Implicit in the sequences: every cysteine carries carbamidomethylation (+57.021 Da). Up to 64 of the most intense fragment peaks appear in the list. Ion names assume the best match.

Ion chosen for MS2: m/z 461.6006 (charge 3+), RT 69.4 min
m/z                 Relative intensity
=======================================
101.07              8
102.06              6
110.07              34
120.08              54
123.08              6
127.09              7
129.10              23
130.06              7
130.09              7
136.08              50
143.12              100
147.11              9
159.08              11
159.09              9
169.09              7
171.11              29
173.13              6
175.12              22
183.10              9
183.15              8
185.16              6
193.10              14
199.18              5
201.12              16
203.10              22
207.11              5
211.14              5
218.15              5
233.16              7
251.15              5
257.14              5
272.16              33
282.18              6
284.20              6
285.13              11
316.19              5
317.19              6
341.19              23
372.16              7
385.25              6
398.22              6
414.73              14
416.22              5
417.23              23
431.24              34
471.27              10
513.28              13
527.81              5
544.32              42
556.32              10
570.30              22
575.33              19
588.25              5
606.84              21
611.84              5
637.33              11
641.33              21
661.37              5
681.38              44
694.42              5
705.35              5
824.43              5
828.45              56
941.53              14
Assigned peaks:
175.12,y_1
431.24,y_4
544.32,y_5
681.38,y_6
341.19,y_6++
828.45,y_7
414.73,y_7++
941.53,y_8
471.27,y_8++
527.81,y_9++
556.32,y_10++
606.84,y_11++
171.11,b_2
272.16,b_3
143.12,a_2
159.08,TG internal
173.13,VT-CO internal
201.12,VT internal
251.15,HL internal
257.14,FH-CO internal
284.20,GLI internal
285.13,FH internal
398.22,IFH internal
101.07,Q immonium
110.07,H immonium
120.08,F immonium
Shortlist:
* AVTGLIFHLGQAR, 0.99
Theoretical neutral mass: 1381.7830 Da | Error: -2.2 ppm | Bond coverage: 9 of 12 | Observed mass: 1381.780 Da | Residues whose order the peaks leave open: A1-V2, G10-A12

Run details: Biological source: Homo sapiens. Conditions of this sample: material: lung tissue; clinical group: adjacent non-malignant lung tissue; method: nanoLC-MS/MS, Q Exactive Plus, data-dependent, label-free. The technique used to fragment the peptides was HCD.